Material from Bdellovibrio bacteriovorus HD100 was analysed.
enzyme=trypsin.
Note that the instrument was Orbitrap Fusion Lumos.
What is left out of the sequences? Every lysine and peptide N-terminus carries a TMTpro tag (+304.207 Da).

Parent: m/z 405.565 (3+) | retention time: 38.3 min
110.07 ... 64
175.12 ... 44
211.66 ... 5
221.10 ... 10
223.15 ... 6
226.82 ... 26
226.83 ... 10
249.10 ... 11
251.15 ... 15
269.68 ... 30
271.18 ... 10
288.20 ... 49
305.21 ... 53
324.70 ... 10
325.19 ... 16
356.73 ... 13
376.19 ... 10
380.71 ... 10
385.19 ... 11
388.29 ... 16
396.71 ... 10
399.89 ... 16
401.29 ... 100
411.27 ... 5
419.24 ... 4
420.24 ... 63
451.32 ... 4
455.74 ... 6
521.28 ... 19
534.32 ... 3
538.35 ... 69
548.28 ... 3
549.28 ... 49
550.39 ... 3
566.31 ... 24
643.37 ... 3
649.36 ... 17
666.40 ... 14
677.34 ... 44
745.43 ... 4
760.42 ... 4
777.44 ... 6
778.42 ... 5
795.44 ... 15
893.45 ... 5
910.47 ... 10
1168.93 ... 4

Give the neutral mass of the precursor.
Result 1213.673 Da; calc: (m/z − 1.00728) × 3.

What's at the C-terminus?
Residue: arginine (R).

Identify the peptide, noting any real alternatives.
DEQHLLR
Estimated probability: 99%
Other candidates: none in contention

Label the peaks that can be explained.
175.12: y1 | 288.20: y2 | 401.29: y3 | 538.35: y4 | 269.68: y4++ | 666.40: y5 | 795.44: y6 | 420.24: b1 | 549.28: b2 | 677.34: b3 | 271.18: y2-NH3 | 325.19: y5-NH3++ | 777.44: y6-H2O | 778.42: y6-NH3 | 521.28: a2 | 399.89: precursor-NH3+++ | 223.15: internal HL-CO | 251.15: internal HL | 110.07: imm. H | 305.21: whole tag

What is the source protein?
Dephospho-CoA kinase (coaE, Q6MIK8), residues 179 to 185.

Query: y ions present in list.
y1, y2, y3, y4, y5 and y6.